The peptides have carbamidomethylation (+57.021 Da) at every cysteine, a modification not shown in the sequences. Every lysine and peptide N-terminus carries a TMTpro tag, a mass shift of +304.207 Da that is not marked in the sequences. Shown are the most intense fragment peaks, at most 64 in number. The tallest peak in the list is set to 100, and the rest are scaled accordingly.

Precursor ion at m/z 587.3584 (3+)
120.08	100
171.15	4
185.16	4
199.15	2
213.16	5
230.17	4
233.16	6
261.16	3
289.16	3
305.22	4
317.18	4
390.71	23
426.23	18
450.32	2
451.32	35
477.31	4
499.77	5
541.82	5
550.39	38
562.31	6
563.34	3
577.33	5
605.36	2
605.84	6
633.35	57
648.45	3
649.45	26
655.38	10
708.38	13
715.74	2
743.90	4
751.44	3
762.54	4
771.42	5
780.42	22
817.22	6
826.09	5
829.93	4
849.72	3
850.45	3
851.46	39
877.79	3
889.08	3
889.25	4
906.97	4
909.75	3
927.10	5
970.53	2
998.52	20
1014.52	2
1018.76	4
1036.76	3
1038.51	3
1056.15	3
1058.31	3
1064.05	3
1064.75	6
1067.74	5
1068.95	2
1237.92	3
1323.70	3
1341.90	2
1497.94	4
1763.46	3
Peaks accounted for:
  120.08 immonium F
  171.15 internal-VV-CO
  185.16 internal-IV-CO
  199.15 internal-VV
  213.16 internal-IV
  233.16 internal-FI-CO
  261.16 internal-FI
  305.22 tag ion
  451.32 y1
  550.39 y2
  562.31 b3
  605.36 a4
  633.35 b4
  649.45 y3
  762.54 y4
  780.42 b5
  851.46 b6
  970.53 a7
  998.52 b7
Best match: GEAAFAFIVVK
Probability: 0.99
Modified residues: only the fixed ones; Theoretical neutral mass: 1759.0529 Da; Bond coverage: 8 of 10; Taxon: Homo sapiens; Neutral mass: 1759.053 Da; Residues whose order the peaks leave open: G1-A3

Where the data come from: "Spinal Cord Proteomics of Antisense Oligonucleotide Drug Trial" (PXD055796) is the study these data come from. Origin (species): Homo sapiens. Sample conditions: run type: fraction series; material: spinal cord tissue; extract: high-pH reversed-phase peptide fraction; fraction: 25. Digested with trypsin. Peptides were fragmented with HCD and the spectra were recorded on Orbitrap Astral.